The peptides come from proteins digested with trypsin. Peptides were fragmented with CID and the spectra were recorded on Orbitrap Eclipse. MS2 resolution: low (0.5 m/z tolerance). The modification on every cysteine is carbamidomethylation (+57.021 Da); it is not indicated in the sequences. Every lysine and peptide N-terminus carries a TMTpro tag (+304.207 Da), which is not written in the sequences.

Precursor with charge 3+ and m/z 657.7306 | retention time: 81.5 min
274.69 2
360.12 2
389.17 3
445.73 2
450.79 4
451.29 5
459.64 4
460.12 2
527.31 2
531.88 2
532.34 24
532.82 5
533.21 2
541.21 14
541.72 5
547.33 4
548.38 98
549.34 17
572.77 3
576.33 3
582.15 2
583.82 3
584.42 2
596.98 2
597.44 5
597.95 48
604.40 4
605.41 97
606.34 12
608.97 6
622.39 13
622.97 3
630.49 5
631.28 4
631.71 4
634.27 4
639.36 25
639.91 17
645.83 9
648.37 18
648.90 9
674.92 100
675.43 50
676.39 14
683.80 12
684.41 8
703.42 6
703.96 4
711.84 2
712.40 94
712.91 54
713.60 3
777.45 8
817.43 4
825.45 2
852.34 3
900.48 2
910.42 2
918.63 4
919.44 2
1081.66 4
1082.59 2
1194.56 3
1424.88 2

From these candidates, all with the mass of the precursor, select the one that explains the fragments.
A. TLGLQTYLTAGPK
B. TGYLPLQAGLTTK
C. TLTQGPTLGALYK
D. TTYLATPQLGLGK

Selected: A, TLGLQTYLTAGPK. Matches among the b and y ions: 14 for A, 1 for B, 3 for C and 3 for D.

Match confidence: firm
Peak identities:
y1	451.29
y2	548.38
y2++	274.69
y3	605.41
y5	777.45
y5++	389.17
y6++	445.73
y7++	527.31
b3	576.33
b5	817.43
b6	918.63
b7	1081.66
b7++	541.21
b8	1194.56
b8++	597.95
b9++	648.37
b10++	683.80
b11++	712.40
b6-H2O++	450.79
b7-H2O++	532.34
b9-H2O++	639.36
b10-H2O++	674.92
b11-H2O++	703.42
y2 iso1	549.34
y3 iso1	606.34
b6 iso1	919.44
b7 iso1	1082.59